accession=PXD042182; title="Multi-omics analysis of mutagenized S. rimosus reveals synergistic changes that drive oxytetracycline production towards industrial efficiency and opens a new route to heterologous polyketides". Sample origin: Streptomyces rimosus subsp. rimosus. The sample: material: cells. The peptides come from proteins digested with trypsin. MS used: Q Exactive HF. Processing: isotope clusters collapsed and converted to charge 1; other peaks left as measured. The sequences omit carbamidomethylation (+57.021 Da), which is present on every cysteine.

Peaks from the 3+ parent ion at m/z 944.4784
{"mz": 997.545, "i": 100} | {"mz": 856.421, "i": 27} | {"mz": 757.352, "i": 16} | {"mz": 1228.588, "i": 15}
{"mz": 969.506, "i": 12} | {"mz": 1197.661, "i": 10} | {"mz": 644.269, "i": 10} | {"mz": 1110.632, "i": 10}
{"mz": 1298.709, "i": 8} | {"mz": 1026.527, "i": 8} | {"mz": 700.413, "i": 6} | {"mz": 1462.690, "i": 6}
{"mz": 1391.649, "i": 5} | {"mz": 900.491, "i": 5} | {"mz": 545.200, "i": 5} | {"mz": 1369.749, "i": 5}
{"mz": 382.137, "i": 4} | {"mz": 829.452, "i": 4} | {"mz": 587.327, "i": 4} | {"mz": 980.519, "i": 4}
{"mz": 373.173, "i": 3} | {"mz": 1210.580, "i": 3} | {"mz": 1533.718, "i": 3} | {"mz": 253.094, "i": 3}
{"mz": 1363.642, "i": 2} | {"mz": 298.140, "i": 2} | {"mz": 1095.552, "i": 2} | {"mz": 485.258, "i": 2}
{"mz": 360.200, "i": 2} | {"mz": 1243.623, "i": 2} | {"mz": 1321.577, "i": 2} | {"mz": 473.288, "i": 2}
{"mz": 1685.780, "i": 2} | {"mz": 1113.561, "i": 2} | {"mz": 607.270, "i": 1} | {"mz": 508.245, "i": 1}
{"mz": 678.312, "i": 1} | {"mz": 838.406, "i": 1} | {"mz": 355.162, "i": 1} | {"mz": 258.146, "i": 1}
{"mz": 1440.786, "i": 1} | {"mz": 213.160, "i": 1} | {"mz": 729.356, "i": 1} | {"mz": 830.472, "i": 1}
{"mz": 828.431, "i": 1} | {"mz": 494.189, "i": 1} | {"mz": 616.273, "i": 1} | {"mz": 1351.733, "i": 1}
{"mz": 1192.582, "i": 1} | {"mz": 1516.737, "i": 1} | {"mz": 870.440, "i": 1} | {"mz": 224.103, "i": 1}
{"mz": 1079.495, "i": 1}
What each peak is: 360.200 y3, 473.288 y4, 587.327 y5, 700.413 y6, 829.452 y7, 900.491 y8, 997.545 y9, 1110.632 y10, 1197.661 y11, 1298.709 y12, 1369.749 y13, 1440.786 y14, 253.094 b2, 382.137 b3, 545.200 b4, 644.269 b5, 757.352 b6, 856.421 b7, 969.506 b8, 485.258 b8²⁺, 1026.527 b9, 1113.561 b10, 1228.588 b11, 1391.649 b12, 1462.690 b13, 1533.718 b14, 980.519 y9-NH3, 1351.733 y13-H2O, 838.406 b7-H2O, 1095.552 b10-H2O, 1210.580 b11-H2O, 616.273 a5, 729.356 a6, 828.431 a7, 213.160 VL internal, 258.146 LGS internal, 298.140 PAE internal, 373.173 LGSD internal
Call: DHEYVLVLGSDYAATSLPAELNLNAR
ID confidence: 0.99
PTMs: none
Chemical formula: C125H195N33O42
Monoisotopic mass: 2830.4137 Da
Precursor mass error: -0.1 ppm
Explained intensity: 93%
Bonds covered: 22 of 25
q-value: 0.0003
From protein: Phosphate acetyltransferase (pta, A0ABY3YY03)
Position in protein: 99-124
Order taken from the database: D1-H2, N24-R26